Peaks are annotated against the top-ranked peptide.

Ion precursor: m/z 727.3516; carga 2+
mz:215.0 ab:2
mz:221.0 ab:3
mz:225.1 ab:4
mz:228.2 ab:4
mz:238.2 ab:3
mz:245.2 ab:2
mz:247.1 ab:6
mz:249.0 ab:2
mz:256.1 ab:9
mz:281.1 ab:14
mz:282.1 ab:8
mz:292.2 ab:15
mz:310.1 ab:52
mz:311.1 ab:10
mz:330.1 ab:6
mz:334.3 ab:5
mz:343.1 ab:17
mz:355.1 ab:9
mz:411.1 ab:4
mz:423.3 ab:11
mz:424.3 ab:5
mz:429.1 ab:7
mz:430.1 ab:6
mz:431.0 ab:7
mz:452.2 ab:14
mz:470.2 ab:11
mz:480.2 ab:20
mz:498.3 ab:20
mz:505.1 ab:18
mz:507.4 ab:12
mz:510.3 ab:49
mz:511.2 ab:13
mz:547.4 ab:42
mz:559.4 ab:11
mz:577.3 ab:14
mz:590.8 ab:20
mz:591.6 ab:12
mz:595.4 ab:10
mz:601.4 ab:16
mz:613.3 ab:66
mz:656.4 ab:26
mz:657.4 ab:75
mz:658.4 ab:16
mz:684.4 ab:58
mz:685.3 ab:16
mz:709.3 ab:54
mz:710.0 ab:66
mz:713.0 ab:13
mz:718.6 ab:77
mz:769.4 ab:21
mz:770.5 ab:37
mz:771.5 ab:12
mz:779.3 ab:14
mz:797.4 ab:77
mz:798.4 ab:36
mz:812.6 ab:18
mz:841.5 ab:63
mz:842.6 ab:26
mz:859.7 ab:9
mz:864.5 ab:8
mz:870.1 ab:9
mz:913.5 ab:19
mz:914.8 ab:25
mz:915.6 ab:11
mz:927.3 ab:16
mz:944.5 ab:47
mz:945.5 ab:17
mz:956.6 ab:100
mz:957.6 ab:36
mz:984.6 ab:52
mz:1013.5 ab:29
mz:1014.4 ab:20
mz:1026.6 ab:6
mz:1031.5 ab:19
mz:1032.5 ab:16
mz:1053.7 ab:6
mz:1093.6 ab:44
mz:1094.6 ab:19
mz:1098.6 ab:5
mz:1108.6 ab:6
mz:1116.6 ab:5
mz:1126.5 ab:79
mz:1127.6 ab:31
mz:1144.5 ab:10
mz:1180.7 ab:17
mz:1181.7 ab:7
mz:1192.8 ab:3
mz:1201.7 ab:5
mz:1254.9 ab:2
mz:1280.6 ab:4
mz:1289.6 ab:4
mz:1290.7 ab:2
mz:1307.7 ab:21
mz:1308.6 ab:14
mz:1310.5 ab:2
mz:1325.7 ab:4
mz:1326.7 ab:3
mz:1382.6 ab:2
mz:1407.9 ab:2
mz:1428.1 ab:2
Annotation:
ion	m/z
b3-H2O	256.1
y2-H2O	292.2
y2	310.1
b4-H2O	343.1
y3	423.3
a5	470.2
b5-H2O	480.2
b5	498.3
y4	510.3
y4 isotope	511.2
y9++	547.4
y10++	590.8
b6	613.3
y5	657.4
y5 isotope	658.4
b7	684.4
b7 isotope	685.3
parent-H2O++	718.6
a8	769.4
y6	770.5
y6 isotope	771.5
b8-H2O	779.3
b8	797.4
b8 isotope	798.4
y7	841.5
y7 isotope	842.6
b9	944.5
b9 isotope	945.5
y8	956.6
y8 isotope	957.6
b10-H2O	1013.5
b10-H2O isotope	1014.4
b10	1031.5
y9	1093.6
y9 isotope	1094.6
a11	1116.6
b11-H2O	1126.5
b11-H2O isotope	1127.6
b11	1144.5
y10	1180.7
y10 isotope	1181.7
b12-H2O	1289.6
b12-H2O isotope	1290.7
b12	1307.7
b12 isotope	1308.6
Ranking:
1) [Formyl]-SGTSHDAIFSIYK (0.65)
2) S[Formyl]GTSHDAIFSIYK (0.15)
3) SGT[Formyl]SHDAIFSIYK (0.10)
These differ only in where the modification sits.
Protein match: Transcription regulatory protein SNF12 (SNF12, P53628); Neutral mass: 1452.689 Da

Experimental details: The sample comes from Saccharomyces cerevisiae. Sample details: material: Snf2-GFP affinity purification; extract: GFP nanobody pull-down, in-gel trypsin digest. Cleaved with trypsin. For these measurements the instrument was Orbitrap Fusion. Expect fragment mass errors of up to 0.5 m/z.